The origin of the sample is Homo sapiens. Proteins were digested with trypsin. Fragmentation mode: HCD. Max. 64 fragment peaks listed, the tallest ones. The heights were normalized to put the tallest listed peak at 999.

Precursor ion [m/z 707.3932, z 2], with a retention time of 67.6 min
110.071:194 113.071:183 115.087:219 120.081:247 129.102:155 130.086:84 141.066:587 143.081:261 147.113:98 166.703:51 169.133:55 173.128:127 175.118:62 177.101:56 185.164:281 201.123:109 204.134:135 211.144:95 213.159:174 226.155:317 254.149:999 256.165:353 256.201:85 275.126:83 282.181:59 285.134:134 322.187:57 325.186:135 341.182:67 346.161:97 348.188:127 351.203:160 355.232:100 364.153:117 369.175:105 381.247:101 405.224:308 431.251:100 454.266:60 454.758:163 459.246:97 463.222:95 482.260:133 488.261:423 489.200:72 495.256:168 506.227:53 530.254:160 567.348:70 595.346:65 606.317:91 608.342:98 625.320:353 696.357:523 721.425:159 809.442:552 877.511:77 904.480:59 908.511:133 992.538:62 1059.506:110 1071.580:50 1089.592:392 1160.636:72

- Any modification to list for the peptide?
  Yes. Modification entry: carbamylation on the N-terminus.

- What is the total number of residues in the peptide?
  14 residues in total.

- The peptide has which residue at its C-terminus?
  Lysine, written K.

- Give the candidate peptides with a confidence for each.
    [+43.0058]-PLAPDGVLLFSGGK (prob. 0.99)

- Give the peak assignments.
  m/z 113.071: a1
m/z 120.081: Imm-F
m/z 129.102: y1-H2O
m/z 130.086: y1-NH3
m/z 141.066: b1
m/z 147.113: y1
m/z 185.164: internal VL-CO
m/z 204.134: y2
m/z 213.159: internal VL
m/z 226.155: a2
m/z 254.149: b2
m/z 282.181: internal LAP
m/z 325.186: b3
m/z 348.188: y4
m/z 369.175: internal PDGV
m/z 482.260: internal PDGVL
m/z 488.261: y10-NH3++
m/z 495.256: y5
m/z 595.346: internal PDGVLL
m/z 608.342: y6
m/z 721.425: y7
m/z 877.511: y9
m/z 992.538: y10
m/z 1071.580: y11-H2O
m/z 1089.592: y11
m/z 1160.636: y12

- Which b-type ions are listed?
  b1, b2 and b3.

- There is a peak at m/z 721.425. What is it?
  The peak at m/z 721.425 is the ion y7, which here means the last 7 residues (LLFSGGK), charge 1+.

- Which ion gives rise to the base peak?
  m/z 254.149 = b2; the first 2 residues (PL), charge 1+.

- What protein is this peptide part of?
  Basement membrane-specific heparan sulfate proteoglycan core protein (HSPG2, P98160), residues 3959 to 3972.